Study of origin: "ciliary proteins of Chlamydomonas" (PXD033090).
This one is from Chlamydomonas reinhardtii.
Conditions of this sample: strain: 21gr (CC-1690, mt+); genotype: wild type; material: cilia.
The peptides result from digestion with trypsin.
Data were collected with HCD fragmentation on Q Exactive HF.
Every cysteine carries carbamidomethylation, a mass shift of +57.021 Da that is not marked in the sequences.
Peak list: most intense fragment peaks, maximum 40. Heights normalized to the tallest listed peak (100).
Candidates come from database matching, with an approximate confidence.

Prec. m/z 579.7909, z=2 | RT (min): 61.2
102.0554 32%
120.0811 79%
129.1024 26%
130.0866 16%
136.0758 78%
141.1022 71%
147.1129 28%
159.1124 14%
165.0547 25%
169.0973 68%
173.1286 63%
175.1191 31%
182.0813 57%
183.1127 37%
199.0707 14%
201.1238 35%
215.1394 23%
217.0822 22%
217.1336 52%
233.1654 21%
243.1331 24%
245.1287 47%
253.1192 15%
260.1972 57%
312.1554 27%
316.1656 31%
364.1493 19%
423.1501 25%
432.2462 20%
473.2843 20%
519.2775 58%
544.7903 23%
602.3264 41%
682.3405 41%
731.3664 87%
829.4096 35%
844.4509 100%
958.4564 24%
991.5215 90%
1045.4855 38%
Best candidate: LSEFYSGDIK
P(correct): 99%
Theoretical neutral mass: 1157.5605 Da
Mass error: +5.9 ppm
Matched intensity: 46%
Protein's organism: Chlamydomonas reinhardtii
Precursor neutral mass: 1157.567 Da
Residues whose order the peaks leave open: G7-D8
Explained peaks: Imm-E 102.0554 | Imm-F 120.0811 | y1-H2O 129.1024 | y1-NH3 130.0866 | Imm-Y 136.0758 | y1 147.1129 | a2 173.1286 | b2-H2O 183.1127 | b2 201.1238 | y2 260.1972 | b3-H2O 312.1554 | int(SEF) 364.1493 | int(YSGD) 423.1501 | y4 432.2462 | y5 519.2775 | y6 682.3405 | y7 829.4096 | y8 958.4564 | y9 1045.4855
Probably co-isolated: APFLEEQVAR/2 at m/z 580.31, with b2 169.0973 | y1 175.1191 | b3 316.1656 | y4 473.2843 | y5 602.3264 | y6 731.3664 | y7 844.4509 | y8 991.5215